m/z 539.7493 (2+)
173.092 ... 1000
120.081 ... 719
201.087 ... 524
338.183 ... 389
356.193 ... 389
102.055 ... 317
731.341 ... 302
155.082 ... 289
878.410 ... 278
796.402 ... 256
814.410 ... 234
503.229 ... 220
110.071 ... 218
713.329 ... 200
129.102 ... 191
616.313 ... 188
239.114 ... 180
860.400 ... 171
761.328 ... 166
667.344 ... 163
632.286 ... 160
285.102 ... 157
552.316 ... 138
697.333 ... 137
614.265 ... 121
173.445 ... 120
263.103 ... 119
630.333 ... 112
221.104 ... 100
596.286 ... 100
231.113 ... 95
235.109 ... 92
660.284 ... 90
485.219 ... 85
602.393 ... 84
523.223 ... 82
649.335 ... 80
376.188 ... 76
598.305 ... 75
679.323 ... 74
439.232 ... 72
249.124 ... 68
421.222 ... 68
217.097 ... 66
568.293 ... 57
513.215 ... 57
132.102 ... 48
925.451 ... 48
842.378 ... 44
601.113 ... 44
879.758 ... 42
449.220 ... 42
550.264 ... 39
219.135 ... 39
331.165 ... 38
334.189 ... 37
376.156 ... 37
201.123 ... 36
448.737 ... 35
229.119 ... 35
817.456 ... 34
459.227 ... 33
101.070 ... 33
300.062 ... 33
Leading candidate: AEFDLM(ox)HTV (confidence 99%)
Elemental formula: C47H71N11O16S
Monoisotopic mass: 1077.4801 Da
Precursor error: +3.7 ppm
Bond coverage: 6 of 8
Protein: Collagen alpha-1(XIV) chain (COL14A1, Q05707)
Protein's organism: Homo sapiens
Measured neutral mass: 1077.484 Da
Fragment annotation:
173.092	a2
120.081	Imm-F
201.087	b2
338.183	y3-H2O
356.193	y3
102.055	Imm-E
731.341	y6
878.410	y7
814.410	y7-CH4SO
503.229	y4
110.071	Imm-H
713.329	y6-H2O
616.313	y5
239.114	int. HT
860.400	y7-H2O
667.344	y6-CH4SO
285.102	int. M(ox)H
552.316	y5-CH4SO
263.103	int. FD
221.104	int. HT-H2O
235.109	int. FD-CO
485.219	y4-H2O
523.223	int. FDLM(ox)
376.188	int. FDL
598.305	y5-H2O
439.232	y4-CH4SO
513.215	int. DLM(ox)H
219.135	y2
376.156	int. DLM(ox)
201.123	y2-H2O
229.119	int. DL

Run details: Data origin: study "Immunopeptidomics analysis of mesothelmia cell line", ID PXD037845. Origin (species): Homo sapiens. There was no protease digestion in this experiment. Data were collected on Orbitrap Fusion.